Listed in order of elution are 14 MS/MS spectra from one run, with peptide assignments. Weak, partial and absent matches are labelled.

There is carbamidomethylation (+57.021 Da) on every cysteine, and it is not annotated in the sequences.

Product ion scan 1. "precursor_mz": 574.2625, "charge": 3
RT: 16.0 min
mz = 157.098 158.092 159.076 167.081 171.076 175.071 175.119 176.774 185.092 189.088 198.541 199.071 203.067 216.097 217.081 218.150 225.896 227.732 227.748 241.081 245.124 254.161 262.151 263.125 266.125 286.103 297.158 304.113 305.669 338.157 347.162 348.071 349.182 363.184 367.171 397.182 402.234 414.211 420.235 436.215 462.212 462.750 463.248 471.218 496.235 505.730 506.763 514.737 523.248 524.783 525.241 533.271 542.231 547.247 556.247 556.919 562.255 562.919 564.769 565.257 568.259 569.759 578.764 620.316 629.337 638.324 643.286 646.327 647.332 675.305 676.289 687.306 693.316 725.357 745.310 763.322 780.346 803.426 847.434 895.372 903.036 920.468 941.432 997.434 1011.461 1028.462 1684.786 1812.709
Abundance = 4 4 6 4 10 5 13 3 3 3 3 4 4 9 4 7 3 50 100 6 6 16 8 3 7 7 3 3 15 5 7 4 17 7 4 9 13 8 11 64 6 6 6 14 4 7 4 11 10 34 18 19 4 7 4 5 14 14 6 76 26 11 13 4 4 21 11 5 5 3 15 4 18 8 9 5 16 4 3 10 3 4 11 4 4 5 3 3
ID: TGTHQISTDSQESSSR 0.99
Mods: none
Observed mass: 1719.766 Da
Fragment ions: y5 at 565.257 | y4 at 436.215 | precursor-H2O³⁺ at 568.259 | b6 at 638.324 | y6 at 693.316 | b5 at 525.241 | y3 at 349.182 | y7 at 780.346 | y6-NH3 at 676.289 | b9²⁺ at 471.218 | y1 at 175.119 | b11²⁺ at 578.764 | b9 at 941.432 | b11-H2O²⁺ at 569.759 | b10²⁺ at 514.737 | b12²⁺ at 643.286 | y8 at 895.372 | int ST-H2O at 171.076 | int SQ at 216.097 | b4 at 397.182 | y2 at 262.151 | b7 at 725.357 | b7²⁺ at 363.184 | int STD-H2O at 286.103 | y6²⁺ at 347.162 | int HQ at 266.125 | b10-H2O²⁺ at 505.730 | y5-H2O at 547.247 | y2-NH3 at 245.124 | b2 at 159.076 | b9-H2O²⁺ at 462.212 | int SS at 175.071 | y6-H2O²⁺ at 338.157 | y7-NH3 at 763.322 | b10 at 1028.462 | y10²⁺ at 542.231 | b6-H2O at 620.316 | y1-NH3 at 158.092 | int TD at 217.081 | int TD-H2O at 199.071 | int DS at 203.067 | int THQ at 367.171 | b5²⁺ at 263.125 | int STD at 304.113 | int ST at 189.088 | y6-H2O at 675.305

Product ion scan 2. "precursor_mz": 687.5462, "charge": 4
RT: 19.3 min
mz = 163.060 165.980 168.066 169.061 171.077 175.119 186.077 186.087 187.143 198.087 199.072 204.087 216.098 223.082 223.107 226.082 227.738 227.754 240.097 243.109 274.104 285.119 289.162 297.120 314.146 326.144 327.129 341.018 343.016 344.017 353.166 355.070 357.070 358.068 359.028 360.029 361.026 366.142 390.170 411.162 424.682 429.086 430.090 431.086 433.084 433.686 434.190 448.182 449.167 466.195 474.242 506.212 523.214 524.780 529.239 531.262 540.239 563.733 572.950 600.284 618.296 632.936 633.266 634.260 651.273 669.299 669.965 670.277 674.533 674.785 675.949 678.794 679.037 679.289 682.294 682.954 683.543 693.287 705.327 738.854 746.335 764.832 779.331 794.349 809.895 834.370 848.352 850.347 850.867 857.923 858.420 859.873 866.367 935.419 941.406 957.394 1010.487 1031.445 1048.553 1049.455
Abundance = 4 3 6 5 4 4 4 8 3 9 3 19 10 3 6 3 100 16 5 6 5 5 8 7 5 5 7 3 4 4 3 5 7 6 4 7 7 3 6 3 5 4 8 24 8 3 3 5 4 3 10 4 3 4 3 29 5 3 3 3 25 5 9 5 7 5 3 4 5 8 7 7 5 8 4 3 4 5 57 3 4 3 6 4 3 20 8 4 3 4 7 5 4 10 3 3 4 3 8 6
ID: QSSYGQQSYNNQGQQNTESSGGQGGR 0.99
Mods: none
Observed mass: 2746.156 Da
Fragment ions: y8 at 705.327 | y6 at 531.262 | y7 at 618.296 | y9 at 834.370 | y5 at 474.242 | b2 at 216.098 | y10 at 935.419 | b6-H2O at 633.266 | b2-H2O at 198.087 | y3 at 289.162 | b8-H2O at 848.352 | b6 at 651.273 | b7 at 779.331 | y11 at 1049.455 | int GGQ at 243.109 | int GQQ at 314.146 | y17²⁺ at 859.873 | b3-H2O at 285.119 | b4-H2O at 448.182 | b8 at 866.367 | y1 at 175.119 | b4-NH3 at 449.167 | b4 at 466.195 | y17-H2O²⁺ at 850.867 | b5 at 523.214 | y11-H2O at 1031.445 | b2-NH3 at 199.072 | y7-H2O at 600.284 | y8²⁺ at 353.166 | y18²⁺ at 941.406

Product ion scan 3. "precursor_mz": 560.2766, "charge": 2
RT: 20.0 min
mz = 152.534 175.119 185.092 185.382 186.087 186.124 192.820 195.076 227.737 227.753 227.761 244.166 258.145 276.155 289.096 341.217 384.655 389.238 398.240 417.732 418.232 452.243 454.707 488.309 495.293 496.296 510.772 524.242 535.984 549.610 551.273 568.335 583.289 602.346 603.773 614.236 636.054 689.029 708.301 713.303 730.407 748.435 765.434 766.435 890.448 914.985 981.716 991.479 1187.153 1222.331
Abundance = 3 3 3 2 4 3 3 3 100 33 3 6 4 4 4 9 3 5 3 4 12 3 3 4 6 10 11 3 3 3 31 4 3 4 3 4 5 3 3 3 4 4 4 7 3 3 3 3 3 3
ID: QTCQNVLEK 0.99
Mods: only the fixed ones
Observed mass: 1118.539 Da
Fragment ions: precursor-H2O²⁺ at 551.273 | y3 at 389.238 | y5 at 602.346 | b5-H2O at 614.236 | y6 at 730.407 | y2 at 276.155 | y4 at 488.309 | y2-H2O at 258.145 | y7 at 890.448 | b6-H2O at 713.303 | y8 at 991.479

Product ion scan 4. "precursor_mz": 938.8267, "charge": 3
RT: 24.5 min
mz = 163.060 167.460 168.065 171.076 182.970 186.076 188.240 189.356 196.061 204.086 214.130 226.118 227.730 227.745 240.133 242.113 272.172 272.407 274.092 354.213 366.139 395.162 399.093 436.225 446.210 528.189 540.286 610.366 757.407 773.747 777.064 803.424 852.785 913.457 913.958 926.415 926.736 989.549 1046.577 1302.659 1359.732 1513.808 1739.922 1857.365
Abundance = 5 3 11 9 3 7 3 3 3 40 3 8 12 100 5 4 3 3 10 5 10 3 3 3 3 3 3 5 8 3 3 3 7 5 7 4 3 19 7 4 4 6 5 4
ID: STAPAASHPAGKPQPGPTTAPGPQPAGLPR 0.60
Observed mass: 2813.458 Da
Fragment ions: y10 at 989.549 | b2-H2O at 171.076 | y16²⁺ at 757.407 | b20²⁺ iso1 at 913.958 | y16 at 1513.808 | y6 at 610.366 | b20²⁺ at 913.457 | y14 at 1359.732 | b3-H2O at 242.113 | y2 at 272.172

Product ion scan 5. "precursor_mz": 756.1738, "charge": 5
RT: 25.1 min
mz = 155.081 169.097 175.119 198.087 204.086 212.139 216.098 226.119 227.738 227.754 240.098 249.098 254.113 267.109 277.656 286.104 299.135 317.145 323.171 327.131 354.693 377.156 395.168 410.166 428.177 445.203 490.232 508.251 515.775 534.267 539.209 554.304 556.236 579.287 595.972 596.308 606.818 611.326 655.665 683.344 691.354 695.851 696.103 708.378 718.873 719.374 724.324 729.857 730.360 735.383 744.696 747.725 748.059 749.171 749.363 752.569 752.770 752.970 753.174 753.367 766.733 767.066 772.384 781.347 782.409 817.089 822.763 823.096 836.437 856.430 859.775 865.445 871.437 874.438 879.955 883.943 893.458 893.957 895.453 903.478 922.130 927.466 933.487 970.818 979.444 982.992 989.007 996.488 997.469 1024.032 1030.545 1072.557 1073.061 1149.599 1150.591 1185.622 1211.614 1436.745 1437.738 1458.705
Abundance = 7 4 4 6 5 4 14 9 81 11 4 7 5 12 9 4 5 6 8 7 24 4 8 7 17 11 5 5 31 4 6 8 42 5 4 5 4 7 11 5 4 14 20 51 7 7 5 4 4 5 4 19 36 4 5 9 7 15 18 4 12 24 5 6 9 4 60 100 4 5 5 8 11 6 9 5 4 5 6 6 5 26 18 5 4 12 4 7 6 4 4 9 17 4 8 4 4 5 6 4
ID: EHQLASTTEPASSSRPPSQPPVPRPEHCEGAAAGLK 0.60
Observed mass: 3775.833 Da
Fragment ions: y27³⁺ at 927.466 | precursor-NH3⁵⁺ iso2 at 753.174 | precursor-NH3⁵⁺ iso1 at 752.970 | b2 at 267.109 | y25³⁺ at 871.437 | precursor-H2O⁵⁺ at 752.569 | b3 at 395.168 | precursor-NH3⁵⁺ at 752.770 | b2-H2O at 249.098 | b3²⁺ at 198.087 | b9 at 997.469 | b5 at 579.287 | b26³⁺ at 922.130 | y17³⁺ iso1 at 596.308 | y17²⁺ iso1 at 893.957 | b4 at 508.251 | b7-H2O at 749.363 | b3-H2O at 377.156 | y35⁵⁺ at 730.360 | y17²⁺ at 893.458 | b9-H2O at 979.444 | y17³⁺ at 595.972 | precursor-NH3⁵⁺ iso3 at 753.367

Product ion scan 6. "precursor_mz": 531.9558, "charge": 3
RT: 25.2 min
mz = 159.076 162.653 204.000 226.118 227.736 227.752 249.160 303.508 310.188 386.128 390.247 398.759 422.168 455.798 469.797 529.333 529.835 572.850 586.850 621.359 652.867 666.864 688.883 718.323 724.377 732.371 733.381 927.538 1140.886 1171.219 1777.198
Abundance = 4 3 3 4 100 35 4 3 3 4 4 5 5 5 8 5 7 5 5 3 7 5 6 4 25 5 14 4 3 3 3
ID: IGRLVTRAAFSCDK 0.90
Mods: only the fixed ones
Observed mass: 1592.846 Da
Fragment ions: b13²⁺ at 724.377 | b9²⁺ at 469.797 | y3 at 422.168 | b7²⁺ at 398.759 | b12²⁺ at 666.864 | b11²⁺ at 586.850 | y13-NH3²⁺ at 732.371 | b7-NH3²⁺ at 390.247 | b3-NH3 at 310.188

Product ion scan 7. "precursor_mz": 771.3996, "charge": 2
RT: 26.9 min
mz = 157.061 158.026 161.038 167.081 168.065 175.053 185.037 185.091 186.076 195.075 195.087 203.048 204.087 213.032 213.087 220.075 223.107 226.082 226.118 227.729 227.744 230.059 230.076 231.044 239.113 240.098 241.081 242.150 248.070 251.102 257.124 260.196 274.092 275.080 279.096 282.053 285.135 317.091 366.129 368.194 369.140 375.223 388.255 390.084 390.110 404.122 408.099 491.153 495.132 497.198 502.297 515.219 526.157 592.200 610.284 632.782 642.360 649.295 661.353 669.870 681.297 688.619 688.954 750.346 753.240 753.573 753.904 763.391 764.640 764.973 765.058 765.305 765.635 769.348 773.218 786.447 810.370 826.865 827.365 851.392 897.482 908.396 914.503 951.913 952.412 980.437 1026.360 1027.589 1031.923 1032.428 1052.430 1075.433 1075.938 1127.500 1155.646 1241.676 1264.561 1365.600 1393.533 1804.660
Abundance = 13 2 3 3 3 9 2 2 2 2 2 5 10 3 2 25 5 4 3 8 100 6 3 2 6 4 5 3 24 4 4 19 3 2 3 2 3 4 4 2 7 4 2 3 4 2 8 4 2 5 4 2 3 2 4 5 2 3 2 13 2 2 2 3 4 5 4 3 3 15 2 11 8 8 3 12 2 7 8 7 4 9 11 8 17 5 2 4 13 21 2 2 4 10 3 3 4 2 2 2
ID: EEQQLQGNINQLK 0.90
Mods: none
Observed mass: 1540.785 Da
Fragment ions: y2 at 260.196 | y7 at 786.447 | y8 at 914.503 | b3-H2O at 369.140 | b2-H2O at 241.081 | b4-H2O at 497.198 | y8-NH3 at 897.482 | y9 at 1027.589 | y4 at 502.297 | b5-H2O at 610.284 | y10 at 1155.646 | y11²⁺ at 642.360 | y3 at 388.255

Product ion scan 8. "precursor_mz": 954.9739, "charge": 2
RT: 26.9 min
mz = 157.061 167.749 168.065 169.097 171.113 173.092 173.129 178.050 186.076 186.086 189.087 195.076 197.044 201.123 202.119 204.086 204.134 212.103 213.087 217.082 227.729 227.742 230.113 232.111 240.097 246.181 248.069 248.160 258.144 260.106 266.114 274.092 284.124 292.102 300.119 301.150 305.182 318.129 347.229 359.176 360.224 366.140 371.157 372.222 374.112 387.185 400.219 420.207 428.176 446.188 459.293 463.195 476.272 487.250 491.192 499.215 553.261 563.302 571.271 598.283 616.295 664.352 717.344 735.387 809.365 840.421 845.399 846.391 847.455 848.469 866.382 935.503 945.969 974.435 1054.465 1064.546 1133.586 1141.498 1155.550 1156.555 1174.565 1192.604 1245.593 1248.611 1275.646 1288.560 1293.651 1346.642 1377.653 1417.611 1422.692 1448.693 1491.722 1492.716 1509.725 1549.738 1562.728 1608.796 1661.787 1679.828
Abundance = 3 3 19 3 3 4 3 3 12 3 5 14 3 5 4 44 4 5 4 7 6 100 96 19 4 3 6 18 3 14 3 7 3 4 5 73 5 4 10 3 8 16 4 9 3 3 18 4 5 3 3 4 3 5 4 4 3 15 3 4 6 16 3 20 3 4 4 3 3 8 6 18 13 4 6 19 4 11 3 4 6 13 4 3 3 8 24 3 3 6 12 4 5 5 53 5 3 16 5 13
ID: TQAVSETQESLATSEVTK 0.99
Mods: none
Observed mass: 1907.933 Da
Fragment ions: b2 at 230.113 | b3 at 301.150 | y14 at 1509.725 | y12 at 1293.651 | y7 at 735.387 | y10 at 1064.546 | b4 at 400.219 | y9 at 935.503 | y2 at 248.160 | y15 at 1608.796 | y6 at 664.352 | y5 at 563.302 | y11 at 1192.604 | precursor-H2O²⁺ at 945.969 | y16 at 1679.828 | y13 at 1422.692 | y3 at 347.229 | a4 at 372.222 | y8 at 848.469 | int SE at 217.082 | b11 at 1174.565 | b6 at 616.295 | b2-H2O at 212.103 | b5 at 487.250 | y14-H2O iso1 at 1492.716 | int SL at 201.123 | int SET-H2O at 300.119 | b16 at 1661.787 | int TS at 189.087 | y14-H2O at 1491.722 | b11-H2O at 1156.555 | a2 at 202.119 | b12 at 1245.593 | b2-NH3 at 213.087 | int SET at 318.129 | y16²⁺ at 840.421 | b6-H2O at 598.283 | b8 at 845.399 | int AT at 173.092 | b9 at 974.435 | y12-H2O at 1275.646 | y4 at 476.272 | b13 at 1346.642 | int SL-CO at 173.129 | int AVS at 258.144 | int AV at 171.113 | b3-NH3 at 284.124 | b7 at 717.344 | int AVSE at 387.185 | b15 at 1562.728 | int SETQ at 446.188

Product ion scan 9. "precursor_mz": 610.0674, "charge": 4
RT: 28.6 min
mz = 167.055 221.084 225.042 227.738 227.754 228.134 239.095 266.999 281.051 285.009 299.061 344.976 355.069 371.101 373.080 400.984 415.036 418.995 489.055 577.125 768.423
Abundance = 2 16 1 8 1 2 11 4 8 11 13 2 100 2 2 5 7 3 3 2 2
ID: NLSPAPANSNQGPPPQVPVSPGPSK 0.60
Observed mass: 2436.240 Da
Fragment ions: y8 at 768.423 | b2 at 228.134

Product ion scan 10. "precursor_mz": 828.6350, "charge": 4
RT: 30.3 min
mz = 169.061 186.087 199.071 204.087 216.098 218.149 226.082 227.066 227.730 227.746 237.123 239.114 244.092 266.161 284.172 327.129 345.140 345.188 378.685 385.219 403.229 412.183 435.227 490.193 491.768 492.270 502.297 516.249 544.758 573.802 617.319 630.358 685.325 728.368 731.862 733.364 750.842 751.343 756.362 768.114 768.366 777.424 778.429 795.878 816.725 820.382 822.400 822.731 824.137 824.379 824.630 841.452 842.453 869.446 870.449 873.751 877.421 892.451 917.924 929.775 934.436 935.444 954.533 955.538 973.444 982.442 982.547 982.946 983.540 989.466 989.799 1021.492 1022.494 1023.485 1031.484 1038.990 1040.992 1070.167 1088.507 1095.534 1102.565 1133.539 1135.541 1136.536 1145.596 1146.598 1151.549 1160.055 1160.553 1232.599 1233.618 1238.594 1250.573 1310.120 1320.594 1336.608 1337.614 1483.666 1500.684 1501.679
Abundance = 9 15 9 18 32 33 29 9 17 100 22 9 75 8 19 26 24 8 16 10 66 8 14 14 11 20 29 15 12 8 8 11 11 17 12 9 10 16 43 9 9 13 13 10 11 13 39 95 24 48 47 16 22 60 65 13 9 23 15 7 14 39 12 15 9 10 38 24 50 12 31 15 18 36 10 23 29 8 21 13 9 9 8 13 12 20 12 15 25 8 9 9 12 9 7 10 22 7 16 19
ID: NETYGQGSGVEILENRPYTDGPGGSGQYTHK 0.99
Mods: none
Observed mass: 3310.511 Da
Fragment ions: b2 at 244.092 | precursor-NH3⁴⁺ at 824.379 | precursor-NH3⁴⁺ iso1 at 824.630 | y27³⁺ at 935.444 | y29³⁺ at 1023.485 | a2 at 216.098 | y28³⁺ at 989.799 | b2-H2O at 226.082 | b3-H2O at 327.129 | y21²⁺ iso1 at 1160.553 | precursor-H2O⁴⁺ at 824.137 | b3 at 345.140 | y19²⁺ at 1038.990 | y11 at 1088.507 | y2 at 284.172 | y21²⁺ at 1160.055 | y10²⁺ at 516.249 | y17²⁺ at 917.924 | b4-H2O at 490.193 | y9 at 934.436 | y25³⁺ at 873.751 | y20²⁺ at 1095.534 | y21-NH3²⁺ at 1151.549 | y11²⁺ at 544.758 | y18²⁺ at 982.442 | y3 at 385.219 | y10 at 1031.484 | y8 at 877.421 | y6 at 733.364 | y25²⁺ at 1310.120 | b2-NH3 at 227.066 | y18-H2O²⁺ at 973.444 | y2-H2O at 266.161
Likely co-fragmented peptide: TSRPENAIIYSNNEDFQVGQAK (3+, m/z 827.74): y2 at 218.149 | b3 at 345.188 | y4 at 403.229 | y5 at 502.297 | y6 at 630.358 | b6 at 685.325 | b7 at 756.362 | y7 at 777.424 | b8 at 869.446 | y8 at 892.451 | y9 at 1021.492 | y10 at 1135.541 | b10 at 1145.596 | y12 at 1336.608

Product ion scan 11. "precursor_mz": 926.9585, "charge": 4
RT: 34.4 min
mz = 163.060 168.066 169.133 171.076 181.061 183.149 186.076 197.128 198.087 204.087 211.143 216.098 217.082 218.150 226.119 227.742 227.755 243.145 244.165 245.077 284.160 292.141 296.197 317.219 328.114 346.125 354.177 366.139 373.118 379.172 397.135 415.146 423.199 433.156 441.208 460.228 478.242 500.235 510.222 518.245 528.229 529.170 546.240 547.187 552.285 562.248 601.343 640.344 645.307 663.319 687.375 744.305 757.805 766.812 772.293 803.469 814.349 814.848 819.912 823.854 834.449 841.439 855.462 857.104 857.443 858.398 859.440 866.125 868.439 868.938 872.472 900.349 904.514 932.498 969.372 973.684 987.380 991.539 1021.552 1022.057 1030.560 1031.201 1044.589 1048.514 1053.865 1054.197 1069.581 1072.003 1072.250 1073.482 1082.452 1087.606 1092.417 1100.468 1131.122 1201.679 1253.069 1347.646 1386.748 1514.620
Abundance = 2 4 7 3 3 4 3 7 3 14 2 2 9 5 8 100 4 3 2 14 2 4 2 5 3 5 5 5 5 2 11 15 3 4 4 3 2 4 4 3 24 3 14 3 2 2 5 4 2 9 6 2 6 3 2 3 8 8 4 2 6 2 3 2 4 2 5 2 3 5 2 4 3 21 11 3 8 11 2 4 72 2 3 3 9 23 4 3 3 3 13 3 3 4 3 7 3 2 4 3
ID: DETSLPDCSSPQQSIPVPGHSVGQPISTGSQTLVAK 0.90
Mods: only the fixed ones
Observed mass: 3703.805 Da
Fragment ions: y21²⁺ at 1030.560 | b5-H2O at 528.229 | y31³⁺ iso1 at 1054.197 | y19²⁺ at 932.498 | b4-H2O at 415.146 | b2 at 245.077 | b5 at 546.240 | y10 at 991.539 | a2 at 217.082 | y31³⁺ at 1053.865 | b9-H2O at 987.380 | y12 at 1201.679 | y21³⁺ at 687.375 | int PQQ at 354.177 | b3 at 346.125 | y2 at 218.150 | y12²⁺ at 601.343 | int PDC at 373.118 | y3 at 317.219 | y14 at 1386.748 | y21-H2O²⁺ iso1 at 1022.057 | int PGH at 292.141 | int SPQQ at 441.208 | b4 at 433.156 | a5 at 518.245 | y9 at 904.514 | b3-H2O at 328.114 | b10 at 1092.417 | y8 at 803.469 | y11-NH3 at 1087.606 | y17²⁺ at 855.462 | int PGHSV at 478.242 | int PGHS at 379.172 | y21-H2O²⁺ at 1021.552

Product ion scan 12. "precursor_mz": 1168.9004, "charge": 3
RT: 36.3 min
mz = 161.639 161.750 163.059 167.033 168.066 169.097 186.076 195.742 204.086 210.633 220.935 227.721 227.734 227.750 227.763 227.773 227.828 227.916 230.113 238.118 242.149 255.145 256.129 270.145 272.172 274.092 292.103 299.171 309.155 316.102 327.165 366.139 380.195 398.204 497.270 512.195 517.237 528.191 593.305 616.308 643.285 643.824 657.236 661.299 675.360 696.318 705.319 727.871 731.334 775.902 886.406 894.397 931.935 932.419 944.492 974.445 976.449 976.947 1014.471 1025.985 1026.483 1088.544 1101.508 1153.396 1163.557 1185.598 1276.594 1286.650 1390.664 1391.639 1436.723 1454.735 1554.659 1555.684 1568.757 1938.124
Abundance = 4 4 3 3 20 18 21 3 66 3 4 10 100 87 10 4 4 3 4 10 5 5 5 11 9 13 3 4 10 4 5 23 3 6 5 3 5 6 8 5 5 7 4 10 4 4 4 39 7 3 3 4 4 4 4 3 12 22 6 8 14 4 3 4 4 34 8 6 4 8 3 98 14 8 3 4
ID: LQGCTTPAGQYVDYPASAAVPATPSGPTAFQQPR 0.90
Mods: only the fixed ones
Observed mass: 3503.679 Da
Fragment ions: y14 at 1454.735 | y14²⁺ at 727.871 | y11 at 1185.598 | int TPA at 270.145 | b6 at 661.299 | int PAS-H2O at 238.118 | y2 at 272.172 | b12 at 1276.594 | y11²⁺ at 593.305 | b13 at 1391.639 | y12²⁺ at 643.824 | b10 at 1014.471 | y12 at 1286.650 | int PASAA at 398.204 | int PAS at 256.129 | int PAGQYV at 616.308 | y2-NH3 at 255.145 | int TPAG at 327.165 | int PASAAV at 497.270 | int PAGQY at 517.237 | b2 at 242.149 | b6-H2O at 643.285 | y10 at 1088.544 | y5 at 675.360 | b3 at 299.171 | int ASA at 230.113 | y8 at 944.492 | b9 at 886.406 | y14-H2O at 1436.723

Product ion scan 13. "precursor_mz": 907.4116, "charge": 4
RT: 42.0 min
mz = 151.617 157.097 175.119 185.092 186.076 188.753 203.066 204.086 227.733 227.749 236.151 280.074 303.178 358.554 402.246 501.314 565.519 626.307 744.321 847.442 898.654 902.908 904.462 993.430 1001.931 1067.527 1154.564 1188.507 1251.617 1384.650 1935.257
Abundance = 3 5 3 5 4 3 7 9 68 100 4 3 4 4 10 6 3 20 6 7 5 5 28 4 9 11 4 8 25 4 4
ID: SDGDTDSVSTMVVHDVEEVSGTQPSYGGGTMVVQR 0.90
Mods: none
Observed mass: 3625.617 Da
Fragment ions: y9 at 904.462 | y12 at 1251.617 | y12²⁺ at 626.307 | y10 at 1067.527 | y3 at 402.246 | b19²⁺ at 1001.931 | b23²⁺ at 1188.507 | y8 at 847.442 | b2 at 203.066 | y4 at 501.314 | precursor-H2O⁴⁺ at 902.908 | y11 at 1154.564 | y2 at 303.178 | y1 at 175.119

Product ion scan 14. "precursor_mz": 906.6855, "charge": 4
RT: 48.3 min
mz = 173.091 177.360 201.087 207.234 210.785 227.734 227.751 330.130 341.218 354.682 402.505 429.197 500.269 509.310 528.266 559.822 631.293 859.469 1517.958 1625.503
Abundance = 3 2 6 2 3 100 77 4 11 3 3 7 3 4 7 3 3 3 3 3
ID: AEEVVPPAMYQFSQYVCQQTGLEMSQLPAPPK 0.60
Observed mass: 3622.713 Da
Fragment ions: y3 at 341.218 | b4 at 429.197 | b5 at 528.266 | b2 at 201.087 | y5 at 509.310 | b3 at 330.130 | a2 at 173.091 | a5 at 500.269

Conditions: Protein cleavage by trypsin. Fragmentation by HCD.